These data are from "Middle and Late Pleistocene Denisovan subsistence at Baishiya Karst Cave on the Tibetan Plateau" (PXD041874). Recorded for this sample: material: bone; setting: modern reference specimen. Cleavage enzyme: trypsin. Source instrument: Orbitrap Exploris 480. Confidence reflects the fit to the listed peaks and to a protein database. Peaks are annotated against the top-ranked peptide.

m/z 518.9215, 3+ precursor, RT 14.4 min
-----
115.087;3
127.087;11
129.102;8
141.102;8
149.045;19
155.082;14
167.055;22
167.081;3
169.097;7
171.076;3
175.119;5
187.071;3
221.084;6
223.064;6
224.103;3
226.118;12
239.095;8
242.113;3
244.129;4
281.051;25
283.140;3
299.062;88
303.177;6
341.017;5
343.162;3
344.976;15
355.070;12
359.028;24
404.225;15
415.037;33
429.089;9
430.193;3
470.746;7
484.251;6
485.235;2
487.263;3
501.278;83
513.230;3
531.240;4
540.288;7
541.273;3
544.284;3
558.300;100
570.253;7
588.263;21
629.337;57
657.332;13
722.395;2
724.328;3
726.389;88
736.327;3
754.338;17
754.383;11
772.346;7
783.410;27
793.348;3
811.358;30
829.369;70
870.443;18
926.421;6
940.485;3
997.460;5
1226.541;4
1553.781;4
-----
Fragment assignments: y1 +R 175.12, y3 +GA 303.18, y4 +T 404.23, y5 +P 501.28, y6 +G 558.30, y7 +A 629.34, y8 +P 726.39, y9 +G 783.41, y10 +S 870.44, y11++ +P 484.25, b2 +DK 244.13, b4 +GE 430.19, b5 +T 531.24, b6 +G 588.26, b7++ +P 343.16, b8 +S 772.35, b9 +G 829.37, b10 +P 926.42, b11 +A 997.46, y6-H2O 540.29, y6-NH3 541.27, b2-H2O 226.12, b3-H2O 283.14, b5-H2O 513.23, b6-H2O 570.25, b8-H2O 754.34, b9-H2O 811.36, internal GP-CO 127.09, internal PA-CO 141.10, internal GP 155.08, internal PA 169.10, internal GE 187.07, internal GPS-H2O 224.10, internal GPS 242.11
Proposed peptide: DKGETGPSGPAGPTGAR
Estimated confidence: high
Chemical formula: C63H103N21O25
Calculated monoisotopic mass: 1553.7434 Da
Matched intensity: 65%
Backbone bonds with an ion: 13 of 16
Precursor neutral mass: 1553.743 Da